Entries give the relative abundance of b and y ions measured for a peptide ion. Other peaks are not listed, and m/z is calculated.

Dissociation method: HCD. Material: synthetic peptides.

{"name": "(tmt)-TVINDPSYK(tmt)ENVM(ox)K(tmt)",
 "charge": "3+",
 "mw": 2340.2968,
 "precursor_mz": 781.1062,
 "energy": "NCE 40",
 "data": [[331.218, 45, "b1"], [376.276, 25, "y1"], [430.286, 45, "b2"], [523.311, 2, "y2"], [543.370, 21, "b3"], [622.380, 1, "y3"], [657.413, 16, "b4"], [693.397, 1, "y7^2"], [736.422, 3, "y4"], [738.927, 5, "b9^2"], [772.440, 100, "b5"], [785.439, 8, "y9^2"], [803.448, 6, "b10^2"], [860.470, 9, "b11^2"], [865.465, 2, "y5"], [869.493, 2, "b6"], [910.004, 3, "b12^2"], [956.525, 4, "b7"], [1119.588, 4, "b8"]]}

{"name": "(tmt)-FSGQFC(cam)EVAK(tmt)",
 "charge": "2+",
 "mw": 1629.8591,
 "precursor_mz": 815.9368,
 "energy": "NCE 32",
 "data": [[376.276, 100, "y1"], [377.239, 76, "b1"], [447.313, 97, "y2"], [464.271, 49, "b2"], [521.292, 29, "b3"], [546.381, 59, "y3"], [649.351, 72, "b4"], [675.424, 31, "y4"], [796.419, 40, "b5"], [835.455, 55, "y5"], [956.450, 27, "b6"], [982.523, 45, "y6"], [1085.492, 78, "b7"], [1110.582, 10, "y7"], [1167.603, 31, "y8"], [1184.561, 52, "b8"], [1254.635, 58, "y9"], [1255.598, 74, "b9"]]}

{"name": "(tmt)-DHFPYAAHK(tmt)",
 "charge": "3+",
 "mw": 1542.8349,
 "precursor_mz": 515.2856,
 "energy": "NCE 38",
 "data": [[241.632, 10, "b2^2"], [257.171, 47, "y2^2"], [292.690, 15, "y3^2"], [315.166, 30, "b3^2"], [328.208, 10, "y4^2"], [345.197, 25, "b1"], [363.692, 16, "b4^2"], [376.276, 80, "y1"], [409.740, 6, "y5^2"], [445.224, 16, "b5^2"], [458.266, 10, "y6^2"], [480.742, 8, "b6^2"], [482.256, 100, "b2"], [513.335, 54, "y2"], [584.372, 33, "y3"], [629.324, 80, "b3"], [655.409, 28, "y4"], [818.472, 9, "y5"], [889.441, 7, "b5"], [915.525, 10, "y6"], [960.478, 5, "b6"], [1031.515, 5, "b7"]]}

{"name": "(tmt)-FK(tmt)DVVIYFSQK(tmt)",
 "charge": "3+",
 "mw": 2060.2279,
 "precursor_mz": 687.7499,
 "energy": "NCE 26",
 "data": [[252.671, 1, "y2^2"], [296.187, 3, "y3^2"], [369.721, 4, "y4^2"], [376.276, 21, "y1"], [425.265, 76, "b3^2"], [451.253, 7, "y5^2"], [474.800, 26, "b4^2"], [504.334, 21, "y2"], [507.795, 2, "y6^2"], [524.334, 59, "b5^2"], [580.876, 100, "b6^2"], [591.366, 55, "y3"], [662.407, 96, "b7^2"], [735.942, 61, "b8^2"], [738.435, 52, "y4"], [779.458, 26, "b9^2"], [843.006, 3, "y10^2"], [843.487, 13, "b10^2"], [901.498, 45, "y5"], [948.592, 2, "b4"], [1014.582, 25, "y6"], [1047.660, 7, "b5"], [1113.651, 10, "y7"], [1160.744, 11, "b6"], [1212.719, 22, "y8"], [1323.808, 4, "b7"]]}

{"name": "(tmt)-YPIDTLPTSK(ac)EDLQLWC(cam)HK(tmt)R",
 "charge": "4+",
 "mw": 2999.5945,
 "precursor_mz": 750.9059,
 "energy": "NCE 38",
 "data": [[175.119, 18, "y1"], [393.234, 64, "b1"], [415.237, 3, "y4^2"], [490.286, 9, "b2"], [508.276, 11, "y5^2"], [532.377, 4, "y2"], [564.819, 10, "y6^2"], [603.370, 25, "b3"], [628.848, 13, "y7^2"], [669.436, 7, "y3"], [685.390, 35, "y8^2"], [690.365, 18, "y14^3"], [718.397, 100, "b4"], [742.903, 33, "y9^2"], [807.425, 46, "y10^2"], [819.445, 89, "b5"], [829.466, 11, "y4"], [892.477, 19, "y11^2"], [932.529, 39, "b6"], [935.993, 37, "y12^2"], [936.993, 25, "b14^2"], [986.517, 28, "y13^2"], [1015.546, 13, "y5"], [1035.044, 49, "y14^2"], [1128.630, 7, "y6"], [1256.688, 4, "y7"]]}

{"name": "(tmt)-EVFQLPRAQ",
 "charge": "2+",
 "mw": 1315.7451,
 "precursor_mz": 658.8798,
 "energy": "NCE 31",
 "data": [[359.213, 40, "b1"], [458.281, 34, "b2"], [471.267, 25, "y4"], [584.352, 10, "y5"], [605.350, 24, "b3"], [712.410, 14, "y6"], [733.408, 87, "b4"], [846.492, 100, "b5"], [859.478, 47, "y7"], [958.547, 61, "y8"]]}

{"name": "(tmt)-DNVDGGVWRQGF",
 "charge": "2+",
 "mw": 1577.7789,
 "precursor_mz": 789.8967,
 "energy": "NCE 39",
 "data": [[166.086, 16, "y1"], [223.108, 4, "y2"], [345.197, 100, "b1"], [351.166, 5, "y3"], [425.222, 2, "y7^2"], [459.240, 25, "b2"], [507.267, 7, "y4"], [558.308, 11, "b3"], [614.817, 6, "b9^2"], [673.335, 39, "b4"], [693.347, 6, "y5"], [730.357, 8, "b5"], [787.378, 35, "b6"], [849.437, 3, "y7"], [886.447, 24, "b7"], [906.458, 78, "y8"], [1021.485, 6, "y9"], [1072.526, 4, "b8"], [1120.553, 2, "y10"], [1234.596, 18, "y11"]]}